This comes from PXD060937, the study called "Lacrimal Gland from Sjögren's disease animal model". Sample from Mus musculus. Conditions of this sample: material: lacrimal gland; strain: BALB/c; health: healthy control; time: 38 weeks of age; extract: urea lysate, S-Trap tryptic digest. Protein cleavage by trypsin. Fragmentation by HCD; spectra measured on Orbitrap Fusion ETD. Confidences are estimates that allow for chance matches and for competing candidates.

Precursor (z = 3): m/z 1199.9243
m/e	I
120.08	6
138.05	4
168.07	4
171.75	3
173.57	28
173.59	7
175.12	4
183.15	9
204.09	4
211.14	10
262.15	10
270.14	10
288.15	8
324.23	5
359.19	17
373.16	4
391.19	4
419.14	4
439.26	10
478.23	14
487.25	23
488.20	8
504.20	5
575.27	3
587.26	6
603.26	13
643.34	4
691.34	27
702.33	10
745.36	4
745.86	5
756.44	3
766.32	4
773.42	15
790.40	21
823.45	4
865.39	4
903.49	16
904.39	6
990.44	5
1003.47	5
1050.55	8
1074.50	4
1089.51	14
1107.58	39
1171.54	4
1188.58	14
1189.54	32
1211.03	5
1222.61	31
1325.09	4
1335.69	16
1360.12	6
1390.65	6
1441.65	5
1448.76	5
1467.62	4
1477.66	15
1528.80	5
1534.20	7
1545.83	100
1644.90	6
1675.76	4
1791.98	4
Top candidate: SSLAQPQMM(+15.99)VVSDVADMFVPLLDGFLVNVSESR 0.50; or SSLAQPQM(+15.99)MVVSDVADMFVPLLDGFLVNVSESR 0.45
The peaks do not settle the modification site.
Organism: Mus musculus
Observed mass: 3596.751 Da
Peaks accounted for under the best match:
120.08: imm(F)
175.12: y1
183.15: internal PL-CO
211.14: internal PL
262.15: y2
270.14: b3-H2O
288.15: b3
324.23: internal PLL
359.19: b4
391.19: y3
439.26: internal PLLD
478.23: y4
487.25: b5
603.26: internal PQMM(+15.99)V
643.34: internal PLLDGF
691.34: y6
702.33: internal PQMM(+15.99)VV
773.42: y14++
790.40: y7
903.49: y8
990.44: b9
1050.55: y9
1089.51: b10
1107.58: y10
1171.54: b11-NH3
1188.58: b11
1222.61: y11
1335.69: y12
1390.65: b13
1448.76: y13
1528.80: y14-NH3
1545.83: y14
1644.90: y15
1675.76: b16
1791.98: y16